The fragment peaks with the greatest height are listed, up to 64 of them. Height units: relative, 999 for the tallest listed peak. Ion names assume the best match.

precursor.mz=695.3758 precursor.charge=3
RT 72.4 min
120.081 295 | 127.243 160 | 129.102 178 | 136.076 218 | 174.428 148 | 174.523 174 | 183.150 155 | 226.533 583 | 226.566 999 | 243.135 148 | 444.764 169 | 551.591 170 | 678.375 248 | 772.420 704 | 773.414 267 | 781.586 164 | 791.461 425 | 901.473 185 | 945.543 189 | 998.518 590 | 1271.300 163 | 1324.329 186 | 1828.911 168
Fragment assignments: 444.76 b8^2 | 678.38 b6 | 772.42 y7 | 791.46 b7 | 901.47 y8 | 998.52 y9
Peptide: LLWHGALPPTPEPAQMGLR (probable)
Modifications: none
Formula: C96H150N26O24S
Calculated monoisotopic mass: 2083.1037 Da
Error: +0.9 ppm
Matched intensity: 35%
Measured neutral mass: 2083.106 Da

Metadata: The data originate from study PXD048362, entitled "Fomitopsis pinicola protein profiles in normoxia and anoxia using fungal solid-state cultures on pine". Derived from Fomitopsis pinicola. Peptides were generated by digestion with trypsin. These spectra were measured on Orbitrap Exploris 480.